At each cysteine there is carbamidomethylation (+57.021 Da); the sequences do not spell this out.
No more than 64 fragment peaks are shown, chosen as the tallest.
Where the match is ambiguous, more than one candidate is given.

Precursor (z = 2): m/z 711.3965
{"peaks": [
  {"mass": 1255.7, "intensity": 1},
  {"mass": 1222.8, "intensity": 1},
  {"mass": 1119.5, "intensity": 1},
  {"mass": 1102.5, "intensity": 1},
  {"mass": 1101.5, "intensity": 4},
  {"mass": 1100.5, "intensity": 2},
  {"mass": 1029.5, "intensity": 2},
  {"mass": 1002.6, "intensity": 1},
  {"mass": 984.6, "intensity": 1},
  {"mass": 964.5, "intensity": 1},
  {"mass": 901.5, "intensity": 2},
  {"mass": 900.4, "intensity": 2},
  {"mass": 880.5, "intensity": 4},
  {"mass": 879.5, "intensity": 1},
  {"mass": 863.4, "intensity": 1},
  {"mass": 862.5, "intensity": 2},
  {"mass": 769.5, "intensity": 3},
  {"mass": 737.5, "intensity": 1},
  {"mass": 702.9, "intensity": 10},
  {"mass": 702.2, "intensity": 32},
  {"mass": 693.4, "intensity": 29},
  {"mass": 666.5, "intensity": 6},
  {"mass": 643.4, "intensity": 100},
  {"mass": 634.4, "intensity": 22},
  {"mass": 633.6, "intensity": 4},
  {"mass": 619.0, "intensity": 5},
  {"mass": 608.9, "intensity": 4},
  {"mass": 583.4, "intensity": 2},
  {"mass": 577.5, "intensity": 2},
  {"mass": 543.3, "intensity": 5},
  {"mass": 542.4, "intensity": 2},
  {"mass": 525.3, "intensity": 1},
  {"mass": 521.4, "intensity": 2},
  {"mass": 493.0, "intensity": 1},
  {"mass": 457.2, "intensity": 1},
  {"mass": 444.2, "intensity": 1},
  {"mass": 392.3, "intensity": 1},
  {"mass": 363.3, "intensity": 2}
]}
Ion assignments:
702.2: precursor-H2O 2+
634.4: b12 2+
880.5: y7-H2O
1101.5: b11
769.5: y6
1102.5: b11 M+1
Top hit: R(+10.01)GGGVSETFTVR(+10.01)K(+8.01)
ID confidence: 0.99
Elemental formula: C41[13C]18H100N10[15N]10O19; Calculated monoisotopic mass: 1420.7781 Da; Protein: Large ribosomal subunit protein bL19 (rplS, A6QGE1); Protein positions: 53-65; Taxon: Staphylococcus aureus; Observed mass: 1420.778 Da; Stretches of unproven order: R1-E7, T8-V11

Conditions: Species sampled: Staphylococcus aureus subsp. aureus str. Newman. Experimental condition: strain: Newman; material: cells; medium: chemically defined medium without methionine; treatment: methionine addition after methionine deprivation; dose: 10 mM methionine. The sample was digested using trypsin. Fragment tolerance: 0.5 m/z.